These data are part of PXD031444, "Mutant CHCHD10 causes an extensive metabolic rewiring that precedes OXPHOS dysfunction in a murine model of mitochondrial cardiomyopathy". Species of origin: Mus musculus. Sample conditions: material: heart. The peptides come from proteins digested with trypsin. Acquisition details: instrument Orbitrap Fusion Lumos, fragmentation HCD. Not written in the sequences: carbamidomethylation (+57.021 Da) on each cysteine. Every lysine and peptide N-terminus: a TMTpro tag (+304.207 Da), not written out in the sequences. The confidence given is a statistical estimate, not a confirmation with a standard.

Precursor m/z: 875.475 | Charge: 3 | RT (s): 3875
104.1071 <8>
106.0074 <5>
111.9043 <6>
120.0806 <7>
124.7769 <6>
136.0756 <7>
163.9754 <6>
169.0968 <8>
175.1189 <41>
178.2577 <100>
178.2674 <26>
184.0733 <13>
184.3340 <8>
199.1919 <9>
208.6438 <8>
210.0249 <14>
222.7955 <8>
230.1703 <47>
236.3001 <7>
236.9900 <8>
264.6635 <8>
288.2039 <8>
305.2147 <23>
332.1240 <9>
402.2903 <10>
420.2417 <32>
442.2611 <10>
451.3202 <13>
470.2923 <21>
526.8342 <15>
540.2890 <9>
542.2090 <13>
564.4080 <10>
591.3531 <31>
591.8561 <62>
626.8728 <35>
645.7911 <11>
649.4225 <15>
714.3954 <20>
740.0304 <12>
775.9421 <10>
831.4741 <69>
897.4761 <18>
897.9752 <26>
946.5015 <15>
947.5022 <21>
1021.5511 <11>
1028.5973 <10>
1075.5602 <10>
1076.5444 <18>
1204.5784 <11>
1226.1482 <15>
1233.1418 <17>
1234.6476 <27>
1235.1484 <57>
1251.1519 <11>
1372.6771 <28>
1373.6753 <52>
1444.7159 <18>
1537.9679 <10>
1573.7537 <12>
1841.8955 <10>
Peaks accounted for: 175.1189 -> y1, 288.2039 -> y2, 831.4741 -> y6, 946.5015 -> y7, 1204.5784 -> y9, 1372.6771 -> y11, 420.2417 -> b1, 470.2923 -> b3^2+, 526.8342 -> b4^2+, 591.3531 -> b5^2+, 626.8728 -> b6^2+, 897.4761 -> b11^2+, 714.3954 -> y5-18, 542.2090 -> int PAEED, 305.2147 -> intact tag, 897.9752 -> b11^2+ isotope
Putative IDs:
#1 DSKLEAPAEEDVW[Oxidation]EILR: moderate, 70%
Neutral mass: 2623.403 Da